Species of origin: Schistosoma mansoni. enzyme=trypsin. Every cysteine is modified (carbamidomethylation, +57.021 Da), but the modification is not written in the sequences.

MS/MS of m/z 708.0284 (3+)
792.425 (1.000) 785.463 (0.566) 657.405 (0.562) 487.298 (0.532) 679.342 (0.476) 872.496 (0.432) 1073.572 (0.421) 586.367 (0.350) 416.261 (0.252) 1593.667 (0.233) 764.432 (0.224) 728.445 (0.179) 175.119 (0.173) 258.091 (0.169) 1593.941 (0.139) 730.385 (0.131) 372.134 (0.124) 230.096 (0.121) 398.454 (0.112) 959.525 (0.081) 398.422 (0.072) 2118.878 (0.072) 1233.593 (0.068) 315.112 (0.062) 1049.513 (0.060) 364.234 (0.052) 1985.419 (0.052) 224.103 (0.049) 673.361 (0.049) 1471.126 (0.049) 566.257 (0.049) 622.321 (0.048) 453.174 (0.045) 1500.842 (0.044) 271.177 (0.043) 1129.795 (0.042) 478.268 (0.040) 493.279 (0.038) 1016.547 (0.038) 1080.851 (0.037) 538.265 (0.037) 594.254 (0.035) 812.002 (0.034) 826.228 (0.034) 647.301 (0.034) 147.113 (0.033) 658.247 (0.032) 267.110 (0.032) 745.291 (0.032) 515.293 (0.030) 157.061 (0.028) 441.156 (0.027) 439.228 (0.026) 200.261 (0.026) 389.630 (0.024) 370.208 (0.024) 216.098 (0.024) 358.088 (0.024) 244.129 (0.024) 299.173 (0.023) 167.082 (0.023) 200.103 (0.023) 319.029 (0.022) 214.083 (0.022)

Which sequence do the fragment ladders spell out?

The 3+ precursor at m/z 708.0284 corresponds to a neutral mass of 2121.063 Da.

y ions: C-terminus first, starting mass water plus a proton (19.018):
y1 175.119: +156.101 = R
y 416.261: +241.142 = maybe L/I + Q; order not shown
y 487.298: +71.037 = A
y 586.367: +99.069 = V
y 657.405: +71.038 = A
y 728.445: +71.040 = A
y 785.463: +57.018 = G
y 872.496: +87.033 = S
y 959.525: +87.029 = S
y 1016.547: +57.022 = G
y 1073.572: +57.025 = G
y 1233.593: +160.021 = C(+57.02)
MH+ minus the last y ion: 888.48 = a gap of unknown composition

b series | from N-terminus | start H+ (1.007):
b 364.234: +363.227 = a gap of unknown composition
b 493.279: +129.045 = E
b 622.321: +129.042 = E
b 679.342: +57.021 = G
b 792.425: +113.083 = L/I
b 1049.513: +257.088 = maybe C(+57.02) + P, or E + Q; order not shown

Between the cleavages of b 792.425 and y 1233.593, by the precursor mass: 97.06 = P

What the steps support is {363.227}EEGLPCGGSSGAAVA{241.142}R; they leave the rest open. Read L as L or I.

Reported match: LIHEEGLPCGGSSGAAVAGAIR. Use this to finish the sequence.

- LIH: calculated 363.227, observed 363.227
- GAI: calculated 241.143, observed 241.142
Total: 2121.064 Da calculated, 2121.063 Da from the precursor.

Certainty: 99%
Assigned peaks:
175.12,y1
416.26,y4
487.30,y5
586.37,y6
657.41,y7
728.45,y8
785.46,y9
872.50,y10
959.53,y11
1016.55,y12
1073.57,y13
1233.59,y14
364.23,b3
493.28,b4
622.32,b5
679.34,b6
792.43,b7
1049.51,b9
271.18,y2-NH3
764.43,a7
200.10,int. GAA
216.10,int. SGA
230.10,int. PC-CO
258.09,int. PC
267.11,int. HE
299.17,int. GAAV
315.11,int. PCG
372.13,int. PCGG
453.17,int. HEEG